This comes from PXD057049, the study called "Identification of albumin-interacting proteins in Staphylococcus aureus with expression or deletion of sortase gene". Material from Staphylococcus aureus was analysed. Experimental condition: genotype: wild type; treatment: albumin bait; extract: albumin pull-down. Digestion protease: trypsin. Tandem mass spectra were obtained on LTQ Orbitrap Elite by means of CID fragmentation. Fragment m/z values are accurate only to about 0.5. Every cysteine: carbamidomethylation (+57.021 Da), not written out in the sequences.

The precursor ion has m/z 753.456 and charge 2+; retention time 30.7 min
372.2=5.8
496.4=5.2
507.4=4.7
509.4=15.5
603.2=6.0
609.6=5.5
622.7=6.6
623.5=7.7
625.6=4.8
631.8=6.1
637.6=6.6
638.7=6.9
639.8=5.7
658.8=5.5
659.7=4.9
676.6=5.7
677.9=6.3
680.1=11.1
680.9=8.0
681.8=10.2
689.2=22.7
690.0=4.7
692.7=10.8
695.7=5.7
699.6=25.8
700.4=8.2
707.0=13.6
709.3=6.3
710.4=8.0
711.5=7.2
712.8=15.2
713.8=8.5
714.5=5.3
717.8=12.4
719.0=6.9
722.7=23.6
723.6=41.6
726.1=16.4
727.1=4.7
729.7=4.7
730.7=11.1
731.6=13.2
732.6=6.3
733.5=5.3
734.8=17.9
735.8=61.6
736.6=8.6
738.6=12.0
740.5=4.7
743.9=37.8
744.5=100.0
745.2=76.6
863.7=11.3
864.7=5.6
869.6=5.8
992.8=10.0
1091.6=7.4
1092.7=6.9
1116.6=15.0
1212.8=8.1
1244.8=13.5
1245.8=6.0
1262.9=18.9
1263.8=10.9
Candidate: Q[Deamidated]TALVELLKHKPK
Est. probability: 90%
Modified residues: deamidation on Q1
Elemental formula: C69H120N18O19
Intensity explained: 32%
Cleavages seen: 9 of 12
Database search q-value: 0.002
Matched peaks:
372.2=5.8 y3
496.4=5.2 b5-H2O
507.4=4.7 ?
509.4=15.5 y4
603.2=6.0 y10++
609.6=5.5 ?
622.7=6.6 ?
623.5=7.7 ?
625.6=4.8 b6-H2O
631.8=6.1 ?
637.6=6.6 y5
638.7=6.9 y11++
639.8=5.7 ?
658.8=5.5 ?
659.7=4.9 ?
676.6=5.7 ?
677.9=6.3 ?
680.1=11.1 ?
680.9=8.0 ?
681.8=10.2 ?
689.2=22.7 y12++
690.0=4.7 ?
692.7=10.8 ?
695.7=5.7 ?
699.6=25.8 ?
700.4=8.2 ?
707.0=13.6 ?
709.3=6.3 ?
710.4=8.0 ?
711.5=7.2 ?
712.8=15.2 ?
713.8=8.5 ?
714.5=5.3 ?
717.8=12.4 ?
719.0=6.9 ?
722.7=23.6 ?
723.6=41.6 ?
726.1=16.4 ?
727.1=4.7 ?
729.7=4.7 ?
730.7=11.1 ?
731.6=13.2 ?
732.6=6.3 ?
733.5=5.3 ?
734.8=17.9 ?
735.8=61.6 ?
736.6=8.6 ?
738.6=12.0 b7-H2O
740.5=4.7 ?
743.9=37.8 ?
744.5=100.0 precursor-H2O++
745.2=76.6 ?
863.7=11.3 y7
864.7=5.6 y7 13C
869.6=5.8 b8
992.8=10.0 y8
1091.6=7.4 ?
1092.7=6.9 ?
1116.6=15.0 b10-H2O
1212.8=8.1 ?
1244.8=13.5 b11-H2O
1245.8=6.0 ?
1262.9=18.9 b11
1263.8=10.9 b11 13C